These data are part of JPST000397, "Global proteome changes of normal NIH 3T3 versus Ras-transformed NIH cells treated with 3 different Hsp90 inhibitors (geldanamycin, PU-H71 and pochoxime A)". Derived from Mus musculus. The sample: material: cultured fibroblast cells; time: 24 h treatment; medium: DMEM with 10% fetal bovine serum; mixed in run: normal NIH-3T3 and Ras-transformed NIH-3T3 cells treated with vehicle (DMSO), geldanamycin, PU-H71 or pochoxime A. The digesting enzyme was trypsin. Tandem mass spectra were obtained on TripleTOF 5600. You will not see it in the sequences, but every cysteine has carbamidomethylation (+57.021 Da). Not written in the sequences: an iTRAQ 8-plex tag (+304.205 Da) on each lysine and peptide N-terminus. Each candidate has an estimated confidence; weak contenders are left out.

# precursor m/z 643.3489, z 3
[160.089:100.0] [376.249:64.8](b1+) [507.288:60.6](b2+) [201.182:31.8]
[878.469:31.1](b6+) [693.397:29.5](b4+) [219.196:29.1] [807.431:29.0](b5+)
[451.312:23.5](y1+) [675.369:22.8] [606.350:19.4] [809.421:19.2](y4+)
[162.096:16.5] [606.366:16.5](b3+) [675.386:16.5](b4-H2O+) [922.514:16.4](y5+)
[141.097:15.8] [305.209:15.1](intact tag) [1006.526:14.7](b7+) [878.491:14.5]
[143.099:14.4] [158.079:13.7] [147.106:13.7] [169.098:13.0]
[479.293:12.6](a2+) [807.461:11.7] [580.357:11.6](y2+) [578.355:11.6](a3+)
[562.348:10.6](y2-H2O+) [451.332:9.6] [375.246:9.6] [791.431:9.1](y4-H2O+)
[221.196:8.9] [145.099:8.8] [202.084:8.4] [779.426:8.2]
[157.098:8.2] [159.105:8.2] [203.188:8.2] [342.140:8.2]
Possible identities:
#1 AMVSNAQLDNEK (very high)
Chemical formula: C67[13C]14H138N22[15N]2O27S
Precursor error: -2.4 ppm
Cleavages seen: 10 of 11
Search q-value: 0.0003
Residues whose order the peaks leave open: D9-N10